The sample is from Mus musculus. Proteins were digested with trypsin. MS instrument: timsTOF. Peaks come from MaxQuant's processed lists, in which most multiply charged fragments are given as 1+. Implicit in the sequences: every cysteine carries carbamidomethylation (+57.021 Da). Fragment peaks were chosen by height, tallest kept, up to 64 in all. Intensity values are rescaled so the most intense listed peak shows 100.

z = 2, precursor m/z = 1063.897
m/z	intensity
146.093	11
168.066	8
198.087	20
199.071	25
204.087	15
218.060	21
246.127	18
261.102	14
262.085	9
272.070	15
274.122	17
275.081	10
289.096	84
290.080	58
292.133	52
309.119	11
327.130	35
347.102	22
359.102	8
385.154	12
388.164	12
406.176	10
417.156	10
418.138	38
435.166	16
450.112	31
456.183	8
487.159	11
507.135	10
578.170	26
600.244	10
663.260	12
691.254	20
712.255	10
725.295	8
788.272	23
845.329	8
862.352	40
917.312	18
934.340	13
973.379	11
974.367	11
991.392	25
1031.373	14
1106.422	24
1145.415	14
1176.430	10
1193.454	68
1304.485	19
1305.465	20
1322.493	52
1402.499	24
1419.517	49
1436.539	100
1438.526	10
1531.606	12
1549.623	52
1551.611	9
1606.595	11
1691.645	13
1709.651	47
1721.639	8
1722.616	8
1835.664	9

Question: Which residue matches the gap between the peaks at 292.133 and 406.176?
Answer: The gap comes to 114.043. The residue that fits is asparagine (N), residue mass 114.043.

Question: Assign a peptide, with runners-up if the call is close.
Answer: {"AGCECLNESDEHGFDNCL": "99%"}

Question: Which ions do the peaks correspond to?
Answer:
ion	m/z
y2	292.133
y3	406.176
y6	725.295
y7	862.352
y8	991.392
y9	1106.422
y10	1193.454
y11	1322.493
y12	1436.539
y13	1549.623
y14	1709.651
b3	289.096
b4	418.138
b5	578.170
b6	691.254
b8	934.340
b12	1402.499
b14	1606.595
b16	1835.664
y2-H2O	274.122
y3-H2O	388.164
y7-NH3	845.329
y8-H2O	973.379
y8-NH3	974.367
y10-NH3	1176.430
y11-H2O	1304.485
y11-NH3	1305.465
y12-NH3	1419.517
y13-H2O	1531.606
y14-H2O	1691.645
b7-NH3	788.272
b8-NH3	917.312
a3	261.102
a6	663.260
int GC	218.060
int CE-CO	262.085
int CE-H2O	272.070
int NC	275.081
int CE	290.080
int GCE	347.102
int CEC	450.112
int GCEC	507.135

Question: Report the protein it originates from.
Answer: Thioredoxin-like protein 1 (Txnl1, Q8CDN6), residues 133 to 150.

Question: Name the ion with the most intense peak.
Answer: m/z 1436.539 represents y12, namely the last 12 residues (NESDEHGFDNCL), charge 1+.